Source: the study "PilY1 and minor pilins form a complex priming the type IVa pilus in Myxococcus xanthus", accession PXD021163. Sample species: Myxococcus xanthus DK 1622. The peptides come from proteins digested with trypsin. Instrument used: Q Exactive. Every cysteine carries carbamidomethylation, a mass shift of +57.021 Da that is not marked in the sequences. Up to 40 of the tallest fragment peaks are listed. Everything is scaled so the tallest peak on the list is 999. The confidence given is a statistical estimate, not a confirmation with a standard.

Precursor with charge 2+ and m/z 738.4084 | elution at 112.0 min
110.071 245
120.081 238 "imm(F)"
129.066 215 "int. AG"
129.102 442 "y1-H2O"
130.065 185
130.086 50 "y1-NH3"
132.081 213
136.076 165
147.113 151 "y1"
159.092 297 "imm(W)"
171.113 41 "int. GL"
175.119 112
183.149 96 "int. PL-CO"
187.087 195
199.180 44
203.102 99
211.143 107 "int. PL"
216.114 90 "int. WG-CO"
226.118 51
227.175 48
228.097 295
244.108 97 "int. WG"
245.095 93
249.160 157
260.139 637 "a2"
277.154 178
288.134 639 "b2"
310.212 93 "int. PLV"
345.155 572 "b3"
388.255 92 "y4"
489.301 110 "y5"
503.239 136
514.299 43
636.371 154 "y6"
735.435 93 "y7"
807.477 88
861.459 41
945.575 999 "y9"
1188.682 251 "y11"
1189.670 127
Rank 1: TWGWPLVFTAGLK - confident
PTMs: none
Chemical formula: C74H106N16O16
Monoisotopic mass: 1474.7973 Da
Precursor error: +3.4 ppm
Intensity explained: 68%
Bond coverage: 8 of 12
Protein match: Outer membrane protein beta-barrel domain-containing protein (MXAN_5686, Q1D0J9)
Position in protein: 115-127
Protein's organism: Myxococcus xanthus